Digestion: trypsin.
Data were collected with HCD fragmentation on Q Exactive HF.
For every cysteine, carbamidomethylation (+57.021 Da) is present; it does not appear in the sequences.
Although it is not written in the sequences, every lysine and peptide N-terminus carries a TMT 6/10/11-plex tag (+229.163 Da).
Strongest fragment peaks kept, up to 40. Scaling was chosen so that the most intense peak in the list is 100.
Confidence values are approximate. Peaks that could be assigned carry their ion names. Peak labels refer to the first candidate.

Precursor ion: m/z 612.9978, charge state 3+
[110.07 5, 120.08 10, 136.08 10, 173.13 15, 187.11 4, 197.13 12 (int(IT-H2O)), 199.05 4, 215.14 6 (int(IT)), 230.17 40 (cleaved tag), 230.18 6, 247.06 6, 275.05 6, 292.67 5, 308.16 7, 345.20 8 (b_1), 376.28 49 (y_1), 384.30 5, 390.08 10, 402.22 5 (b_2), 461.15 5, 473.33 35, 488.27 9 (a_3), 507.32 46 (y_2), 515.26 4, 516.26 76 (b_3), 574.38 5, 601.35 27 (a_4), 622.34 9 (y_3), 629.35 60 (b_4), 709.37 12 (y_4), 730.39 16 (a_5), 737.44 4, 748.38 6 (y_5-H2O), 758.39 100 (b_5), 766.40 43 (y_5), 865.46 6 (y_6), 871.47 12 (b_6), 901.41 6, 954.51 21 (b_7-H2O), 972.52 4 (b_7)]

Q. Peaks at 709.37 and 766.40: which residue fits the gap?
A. The residue mass of glycine (G) is 57.02, which matches the gap of 57.03.

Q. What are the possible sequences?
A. DGNIEITVGSDMK - 99%

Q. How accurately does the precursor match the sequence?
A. Theoretical m/z 612.9974; mass error +0.6 ppm.